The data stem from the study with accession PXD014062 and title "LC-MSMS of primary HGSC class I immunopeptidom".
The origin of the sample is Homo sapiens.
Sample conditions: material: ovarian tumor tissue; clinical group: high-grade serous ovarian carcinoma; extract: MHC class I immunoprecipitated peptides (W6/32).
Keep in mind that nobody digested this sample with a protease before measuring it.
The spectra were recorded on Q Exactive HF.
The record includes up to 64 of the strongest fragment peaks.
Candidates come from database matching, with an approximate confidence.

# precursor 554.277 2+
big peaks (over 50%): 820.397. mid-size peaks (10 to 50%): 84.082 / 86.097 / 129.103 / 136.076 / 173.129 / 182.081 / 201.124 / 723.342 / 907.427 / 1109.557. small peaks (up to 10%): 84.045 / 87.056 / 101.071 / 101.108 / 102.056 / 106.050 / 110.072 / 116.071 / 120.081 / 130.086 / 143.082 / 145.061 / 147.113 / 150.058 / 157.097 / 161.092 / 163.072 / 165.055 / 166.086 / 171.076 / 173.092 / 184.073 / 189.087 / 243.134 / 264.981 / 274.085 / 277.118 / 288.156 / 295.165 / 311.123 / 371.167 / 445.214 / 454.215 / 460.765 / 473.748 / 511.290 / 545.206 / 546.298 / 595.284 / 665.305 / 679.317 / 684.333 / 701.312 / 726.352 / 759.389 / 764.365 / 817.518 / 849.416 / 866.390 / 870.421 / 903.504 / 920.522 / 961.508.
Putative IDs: {"SLSPQDRAAY": "98%"}
Matched intensity: 57%
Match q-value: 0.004
Observed mass: 1106.539 Da
Order not shown by the fragments: S1-L2, D6-A9
Fragment ions:
- 84.05: immonium Q-NH3
- 86.10: immonium L/I
- 101.07: immonium Q
- 136.08: immonium Y
- 143.08: internal AA
- 173.13: a2
- 182.08: y1
- 201.12: b2
- 288.16: b3
- 445.21: y8-H2O++
- 454.22: y8++
- 595.28: y5
- 723.34: y6
- 820.40: y7
- 907.43: y8